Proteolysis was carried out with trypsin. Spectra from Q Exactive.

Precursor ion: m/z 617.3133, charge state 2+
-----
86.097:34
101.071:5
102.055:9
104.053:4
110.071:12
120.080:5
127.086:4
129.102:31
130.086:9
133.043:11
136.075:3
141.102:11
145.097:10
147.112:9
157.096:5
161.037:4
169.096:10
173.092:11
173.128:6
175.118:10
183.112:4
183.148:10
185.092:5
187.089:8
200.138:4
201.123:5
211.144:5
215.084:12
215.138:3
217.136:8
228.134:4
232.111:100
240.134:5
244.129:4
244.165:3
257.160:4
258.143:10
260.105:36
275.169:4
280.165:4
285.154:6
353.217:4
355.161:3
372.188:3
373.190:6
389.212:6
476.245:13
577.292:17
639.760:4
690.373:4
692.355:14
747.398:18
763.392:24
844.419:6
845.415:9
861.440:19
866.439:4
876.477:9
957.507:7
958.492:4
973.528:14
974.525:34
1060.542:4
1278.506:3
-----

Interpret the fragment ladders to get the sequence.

A precursor at m/z 617.3133 with charge 2+ means a neutral mass of 1232.612 Da.

y series | from C-terminus | start H2O + H+ (19.018):
y1 147.112: +128.094 = K
y2 275.169: +128.057 = Q
y3 389.212: +114.043 = N
y4 476.245: +87.033 = S
y5 577.292: +101.047 = T
y6 690.373: +113.081 = L/I
y7 747.398: +57.025 = G
y8 861.440: +114.042 = N
y9 974.525: +113.085 = L/I
What remains between the final y ion and the whole peptide (MH+)? 259.09 = a gap that could be C(+57.02) + V, or M + Q

b ladder from the N-terminus, baseline proton = 1.007:
b2 260.105: +259.098 = a gap that could be C(+57.02) + V, or M + Q
b3 373.190: +113.085 = L/I
b 845.415: +472.225 = residues left unassigned
MH+ - H2O - last b ion: 370.19 = residues left unassigned

These singly charged ions give only part of the sequence: (259.098 Da)LNGLTSNQK. Read L as L or I.

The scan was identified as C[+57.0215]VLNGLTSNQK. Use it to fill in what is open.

C[+57.0215]V accounts for the 259.098 gap (calc. 259.099).
Calculated mass 1232.618 Da; observed 1232.612 Da.

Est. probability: 99%
Matched peaks: 147.112: y1 | 275.169: y2 | 389.212: y3 | 476.245: y4 | 577.292: y5 | 690.373: y6 | 747.398: y7 | 861.440: y8 | 974.525: y9 | 260.105: b2 | 373.190: b3 | 845.415: b8 | 129.102: y1-H2O | 130.086: y1-NH3 | 257.160: y2-H2O | 258.143: y2-NH3 | 372.188: y3-NH3 | 844.419: y8-NH3 | 957.507: y9-NH3 | 133.043: a1 | 232.111: a2 | 200.138: LN-CO internal | 215.138: LT internal | 228.134: LN internal | 285.154: LNG internal | 86.097: Imm-L/I | 101.071: Imm-Q